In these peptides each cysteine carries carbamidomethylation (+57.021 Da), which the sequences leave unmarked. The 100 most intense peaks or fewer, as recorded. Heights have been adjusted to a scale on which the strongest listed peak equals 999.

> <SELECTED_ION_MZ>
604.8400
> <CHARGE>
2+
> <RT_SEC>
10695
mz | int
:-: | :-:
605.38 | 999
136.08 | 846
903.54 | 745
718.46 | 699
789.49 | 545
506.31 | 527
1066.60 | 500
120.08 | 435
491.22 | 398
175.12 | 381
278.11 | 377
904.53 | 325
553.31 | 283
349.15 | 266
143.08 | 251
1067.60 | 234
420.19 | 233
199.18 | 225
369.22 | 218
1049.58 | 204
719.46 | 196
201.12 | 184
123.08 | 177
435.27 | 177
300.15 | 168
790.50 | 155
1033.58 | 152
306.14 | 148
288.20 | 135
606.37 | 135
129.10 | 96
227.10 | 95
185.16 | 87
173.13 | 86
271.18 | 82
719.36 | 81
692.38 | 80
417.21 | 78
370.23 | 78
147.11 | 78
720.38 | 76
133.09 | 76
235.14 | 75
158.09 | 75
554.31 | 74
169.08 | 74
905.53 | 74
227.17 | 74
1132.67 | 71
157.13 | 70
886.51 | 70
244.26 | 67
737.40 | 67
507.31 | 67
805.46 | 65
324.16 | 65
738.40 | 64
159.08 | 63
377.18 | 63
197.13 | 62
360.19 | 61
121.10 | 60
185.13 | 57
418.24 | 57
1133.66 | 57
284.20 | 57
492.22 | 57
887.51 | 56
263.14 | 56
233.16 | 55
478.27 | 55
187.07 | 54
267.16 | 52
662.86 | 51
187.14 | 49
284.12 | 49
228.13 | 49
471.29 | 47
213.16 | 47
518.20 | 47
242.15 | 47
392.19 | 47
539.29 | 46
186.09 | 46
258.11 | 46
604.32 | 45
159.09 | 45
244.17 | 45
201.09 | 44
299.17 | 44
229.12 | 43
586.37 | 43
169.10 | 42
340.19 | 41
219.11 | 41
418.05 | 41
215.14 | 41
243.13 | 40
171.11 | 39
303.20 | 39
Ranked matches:
1. [Carbamyl]-VYNALVAFIR | very strong, 99%
PTMs: carbamylation on the N-terminus; Formula: C57H89N15O14; Precursor error: -4.9 ppm; Matched intensity: 61%; Backbone bonds with an ion: 8 of 9; From protein: Threonine--tRNA ligase, mitochondrial (TARS2, Q9BW92); Residues: 331-340; Species: Homo sapiens
Assigned peaks: 136.08 [immonium Y], 903.54 [y8], 718.46 [y6], 789.49 [y7], 506.31 [y4], 1066.60 [y9], 120.08 [immonium F], 491.22 [b4], 175.12 [y1], 278.11 [int(YN)], 904.53 [y8+i], 349.15 [int(YNA)], 143.08 [b1], 1067.60 [y9+i], 420.19 [b3], 1049.58 [y9-17], 719.46 [y6+i], 435.27 [y3], 790.50 [y7+i], 306.14 [b2], 288.20 [y2], 185.16 [int(LV-28)], 271.18 [y2-17], 158.09 [y1-17], 905.53 [y8+2i], 157.13 [int(AL-28)], 886.51 [y8-17], 507.31 [y4+i], 185.13 [int(AL)], 418.24 [y3-17], 284.20 [int(ALV)], 492.22 [b4+i], 887.51 [y8-17+i], 213.16 [int(LV)], 392.19 [a3], 186.09 [int(NA)], 299.17 [int(NAL)], 219.11 [int(AF)], 171.11 [int(VA)]

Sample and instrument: The sample was sourced from Homo sapiens. Conditions of this sample: run type: fraction series; strain: HEK293; material: cells; dose: 1 mg peptide; fraction: 03. Digest: trypsin. Peptide fragmentation: HCD.